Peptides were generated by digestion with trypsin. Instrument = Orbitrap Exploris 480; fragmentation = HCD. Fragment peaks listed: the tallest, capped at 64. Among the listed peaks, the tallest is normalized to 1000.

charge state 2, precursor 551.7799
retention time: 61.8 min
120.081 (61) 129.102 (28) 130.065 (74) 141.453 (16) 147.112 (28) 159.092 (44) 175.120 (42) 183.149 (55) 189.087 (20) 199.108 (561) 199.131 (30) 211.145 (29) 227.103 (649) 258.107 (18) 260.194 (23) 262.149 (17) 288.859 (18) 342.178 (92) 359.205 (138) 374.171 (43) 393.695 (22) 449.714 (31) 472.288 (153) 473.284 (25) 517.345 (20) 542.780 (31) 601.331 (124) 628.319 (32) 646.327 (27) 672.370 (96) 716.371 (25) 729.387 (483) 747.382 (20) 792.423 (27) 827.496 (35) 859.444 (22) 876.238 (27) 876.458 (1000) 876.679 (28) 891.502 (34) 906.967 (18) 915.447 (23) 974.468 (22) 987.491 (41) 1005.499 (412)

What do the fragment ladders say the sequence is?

Precursor neutral mass is 1101.545 Da (m/z 551.7799, charge state 2+).

We read the y series from the C-terminus, starting from water plus a proton (19.018):
y1 175.120: +156.102 = R
y2 262.149: +87.029 = S
y3 359.205: +97.056 = P
y4 472.288: +113.083 = L/I
y5 601.331: +129.043 = E
y6 672.370: +71.039 = A
y7 729.387: +57.017 = G
y8 876.458: +147.071 = F
y9 1005.499: +129.041 = E
Step from the last y ion to MH+: 97.05 = P

The b series goes from the N-terminus, and its starting value is a proton (1.007):
b2 227.103: +226.096 = a gap, perhaps E + P
b3 374.171: +147.068 = F

The spectrum matches PEFGAELPSR, whose calculated mass is 1101.545 Da. Note that the steps do not separate L from I.

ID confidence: very strong, 99%
Fragment matches: y1 175.120; y2 262.149; y3 359.205; y4 472.288; y5 601.331; y6 672.370; y7 729.387; y8 876.458; y9 1005.499; b2 227.103; b3 374.171; y3-NH3 342.178; y9-H2O 987.491; a2 199.108; p-H2O²⁺ 542.780; internal LP-CO 183.149; internal LP 211.145; internal GAE 258.107; immonium F 120.081